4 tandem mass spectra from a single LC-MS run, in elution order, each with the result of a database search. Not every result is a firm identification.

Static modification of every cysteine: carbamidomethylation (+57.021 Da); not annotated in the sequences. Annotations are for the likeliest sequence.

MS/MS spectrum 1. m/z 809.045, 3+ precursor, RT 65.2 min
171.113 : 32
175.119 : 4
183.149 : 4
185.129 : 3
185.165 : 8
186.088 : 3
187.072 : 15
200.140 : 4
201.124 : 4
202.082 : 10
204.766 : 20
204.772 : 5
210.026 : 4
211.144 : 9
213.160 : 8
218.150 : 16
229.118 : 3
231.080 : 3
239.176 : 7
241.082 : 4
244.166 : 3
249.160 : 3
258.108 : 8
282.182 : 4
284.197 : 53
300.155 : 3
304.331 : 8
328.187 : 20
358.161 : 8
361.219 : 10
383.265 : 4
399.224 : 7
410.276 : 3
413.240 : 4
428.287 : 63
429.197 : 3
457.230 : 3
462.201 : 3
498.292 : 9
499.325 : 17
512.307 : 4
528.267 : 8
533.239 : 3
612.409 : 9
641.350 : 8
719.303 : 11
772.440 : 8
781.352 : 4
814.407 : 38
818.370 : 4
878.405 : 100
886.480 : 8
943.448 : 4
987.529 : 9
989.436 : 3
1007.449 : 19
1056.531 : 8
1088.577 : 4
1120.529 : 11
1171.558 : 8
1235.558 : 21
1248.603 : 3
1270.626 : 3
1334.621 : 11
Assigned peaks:
218.150,y_2
428.287,y_4
499.325,y_5
612.409,y_6
772.440,y_7
886.480,y_8
987.529,y_9
1088.577,y_10
1248.603,y_11
187.072,b_2
258.108,b_3
719.303,b_7
818.370,b_8
200.140,y_2-H2O
201.124,y_2-NH3
410.276,y_4-H2O
282.182,LAP internal
462.201,TM[Oxidation]NV internal
Leading candidate: DAATM[Oxidation]NVVSNASCTTNCLAPLAK 0.99
PTMs: oxidation on M5
Measured neutral mass: 2424.113 Da
Order taken from the database: D1-A2, T4-V7, S9-S12, P20-L21, A22-K23

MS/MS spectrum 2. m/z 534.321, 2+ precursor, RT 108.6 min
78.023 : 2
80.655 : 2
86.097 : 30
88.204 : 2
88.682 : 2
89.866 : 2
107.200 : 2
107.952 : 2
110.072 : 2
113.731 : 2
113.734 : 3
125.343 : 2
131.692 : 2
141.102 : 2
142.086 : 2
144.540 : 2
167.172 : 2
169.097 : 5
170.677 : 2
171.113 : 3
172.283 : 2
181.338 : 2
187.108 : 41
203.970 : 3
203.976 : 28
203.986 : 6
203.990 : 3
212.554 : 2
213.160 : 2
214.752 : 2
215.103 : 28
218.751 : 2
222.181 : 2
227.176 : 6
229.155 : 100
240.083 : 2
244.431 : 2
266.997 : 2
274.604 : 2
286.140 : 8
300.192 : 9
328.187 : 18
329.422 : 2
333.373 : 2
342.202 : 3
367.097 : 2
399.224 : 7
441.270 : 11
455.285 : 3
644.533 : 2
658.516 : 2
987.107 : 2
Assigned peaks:
229.155,y_2
300.192,y_3
215.103,b_2
328.187,b_3
441.270,b_4
187.108,a_2
141.102,AP-CO internal
169.097,AP internal
171.113,VA internal
213.160,VL internal
227.176,LL internal
286.140,DVA internal
342.202,LLD internal
399.224,LDVA internal
455.285,LLLD internal
86.097,imm L/I
Leading candidate: DVLLLDVAPL 0.98
PTMs: none
Measured neutral mass: 1066.627 Da
Order taken from the database: D1-V2, L5-V7, P9-L10

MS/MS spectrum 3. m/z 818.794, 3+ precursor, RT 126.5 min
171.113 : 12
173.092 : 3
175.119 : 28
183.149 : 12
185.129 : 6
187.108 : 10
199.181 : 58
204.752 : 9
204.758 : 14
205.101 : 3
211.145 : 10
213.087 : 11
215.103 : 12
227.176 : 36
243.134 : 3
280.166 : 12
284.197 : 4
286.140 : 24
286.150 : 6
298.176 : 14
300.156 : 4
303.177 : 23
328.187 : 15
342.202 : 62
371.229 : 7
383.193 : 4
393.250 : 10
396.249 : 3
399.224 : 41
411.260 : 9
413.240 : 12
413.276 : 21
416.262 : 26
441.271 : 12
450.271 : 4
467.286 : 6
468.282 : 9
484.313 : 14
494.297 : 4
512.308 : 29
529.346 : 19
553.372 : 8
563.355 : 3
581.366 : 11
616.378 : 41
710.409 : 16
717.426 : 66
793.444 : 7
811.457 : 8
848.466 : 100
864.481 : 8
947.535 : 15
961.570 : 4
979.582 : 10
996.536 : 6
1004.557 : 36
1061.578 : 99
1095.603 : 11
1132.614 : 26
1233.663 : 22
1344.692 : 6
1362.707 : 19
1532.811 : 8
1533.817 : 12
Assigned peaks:
175.119,y_1
303.177,y_2
416.262,y_3
529.346,y_4
616.378,y_5
717.426,y_6
848.466,y_7
947.535,y_8
1004.557,y_9
1061.578,y_10
1132.614,y_11
1233.663,y_12
1362.707,y_13
1532.811,y_15
227.176,b_2
342.202,b_3
441.271,b_4
512.308,b_5
979.582,b_10
286.150,y_2-NH3
1344.692,y_13-H2O
494.297,b_5-H2O
961.570,b_10-H2O
199.181,a_2
413.276,a_4
484.313,a_5
171.113,VA internal
173.092,TA internal
183.149,PL-CO internal
187.108,DV-CO internal
211.145,PL internal
215.103,DV internal
243.134,IE internal
280.166,PLS-H2O internal
284.197,LGI internal
286.140,DVA internal
298.176,PLS internal
300.156,GIE internal
328.187,LDV internal
371.229,LSLG internal
383.193,DVAP internal
399.224,LDVA internal
411.260,PLSL internal
413.240,LGIE internal
468.282,PLSLG internal
581.366,PLSLGI internal
1533.817,y_15 M+1
Leading candidate: LLDVAPLSLGIETAGGVMTSLIQR 0.99
PTMs: none
Measured neutral mass: 2453.360 Da
Order taken from the database: P6-L9

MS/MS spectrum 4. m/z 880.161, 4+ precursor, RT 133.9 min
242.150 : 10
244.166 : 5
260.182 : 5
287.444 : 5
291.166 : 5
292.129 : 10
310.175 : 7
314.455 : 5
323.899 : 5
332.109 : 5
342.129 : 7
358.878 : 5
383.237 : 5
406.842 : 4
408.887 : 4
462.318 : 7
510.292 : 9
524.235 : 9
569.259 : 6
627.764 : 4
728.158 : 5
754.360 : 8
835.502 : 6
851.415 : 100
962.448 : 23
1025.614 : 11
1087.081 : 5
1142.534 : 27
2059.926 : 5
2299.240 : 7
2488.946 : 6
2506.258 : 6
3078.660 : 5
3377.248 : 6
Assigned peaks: none made
Leading candidate: unassigned
Measured neutral mass: 3516.615 Da

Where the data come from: The digesting enzyme was trypsin. Instrument | Q Exactive.